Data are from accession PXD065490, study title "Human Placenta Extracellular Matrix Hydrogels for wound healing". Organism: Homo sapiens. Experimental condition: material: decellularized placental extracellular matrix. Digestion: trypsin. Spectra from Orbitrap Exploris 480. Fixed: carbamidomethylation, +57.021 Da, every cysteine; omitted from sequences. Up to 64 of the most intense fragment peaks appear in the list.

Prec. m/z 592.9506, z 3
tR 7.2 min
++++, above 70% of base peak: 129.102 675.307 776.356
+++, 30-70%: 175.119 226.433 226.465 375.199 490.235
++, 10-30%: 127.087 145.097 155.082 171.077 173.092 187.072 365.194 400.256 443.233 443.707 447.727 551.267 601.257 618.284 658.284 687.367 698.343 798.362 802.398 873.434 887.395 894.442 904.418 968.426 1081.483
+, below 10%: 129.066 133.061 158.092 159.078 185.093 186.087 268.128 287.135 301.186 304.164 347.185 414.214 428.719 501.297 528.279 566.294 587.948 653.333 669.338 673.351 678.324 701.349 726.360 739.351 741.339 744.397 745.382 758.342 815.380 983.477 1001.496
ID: ATKVTADGEQTGQDAER
Est. probability: 0.99
Mods: none
Intensity explained: 55%
Bond coverage: 14 of 16
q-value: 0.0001
Protein match: Laminin subunit alpha-2 (LAMA2, P24043)
Residues: 1654-1670
Species: Homo sapiens
Residues whose order the peaks leave open: A1-T2, A6-D7
Assigned peaks: 145.10: a(2); 155.08: b(2)-H2O; 158.09: y(1)-NH3; 159.08: int(TG); 173.09: b(2); 175.12: y(1); 186.09: int(GQ); 187.07: int(AD); 287.14: y(2)-NH3; 301.19: b(3); 304.16: y(2); 375.20: y(3); 400.26: b(4); 443.71: y(8)-H2O(2+); 490.24: y(4); 501.30: b(5); 601.26: y(5)-NH3; 618.28: y(5); 658.28: y(6)-NH3; 675.31: y(6); 687.37: b(7); 744.40: b(8); 758.34: y(7)-H2O; 776.36: y(7); 873.43: b(9); 887.40: y(8)-NH3; 904.42: y(8); 983.48: b(10)-H2O; 1001.50: b(10)